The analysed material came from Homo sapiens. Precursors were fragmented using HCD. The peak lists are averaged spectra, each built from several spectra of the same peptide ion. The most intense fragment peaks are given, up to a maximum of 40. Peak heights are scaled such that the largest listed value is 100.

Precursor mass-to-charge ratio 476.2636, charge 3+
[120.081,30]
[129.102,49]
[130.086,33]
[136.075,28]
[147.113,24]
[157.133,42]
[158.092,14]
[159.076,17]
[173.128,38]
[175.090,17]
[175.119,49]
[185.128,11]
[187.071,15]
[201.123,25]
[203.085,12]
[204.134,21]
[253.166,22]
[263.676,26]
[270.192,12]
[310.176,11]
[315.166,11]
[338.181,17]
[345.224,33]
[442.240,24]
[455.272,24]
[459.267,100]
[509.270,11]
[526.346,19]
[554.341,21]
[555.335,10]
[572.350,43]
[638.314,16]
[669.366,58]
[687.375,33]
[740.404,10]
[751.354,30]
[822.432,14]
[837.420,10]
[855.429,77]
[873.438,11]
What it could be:
1. LRQGVDADINGLR | 0.99
Mods: none
Calculated monoisotopic mass: 1425.7688 Da
Explained intensity: 56%
Source protein: Keratin, type I cytoskeletal 9 (KRT9, P35527)
Taxon: Homo sapiens
Order not shown by the fragments: L1-R2, Q3-G4, G11-L12
Marked peaks:
y(1) 175.119
y(3) 345.224
y(4) 459.267
y(5) 572.350
y(6) 687.375
y(8) 873.438
b(2) 270.192
b(4) 455.272
b(5) 554.341
b(6) 669.366
b(7) 740.404
b(8) 855.429
y(1)-NH3 158.092
y(4)-NH3 442.240
b(2)-NH3 253.166
b(8)-H2O 837.420
a(5) 526.346
int DA-CO 159.076
int DA 187.071
b(5) isotope 555.335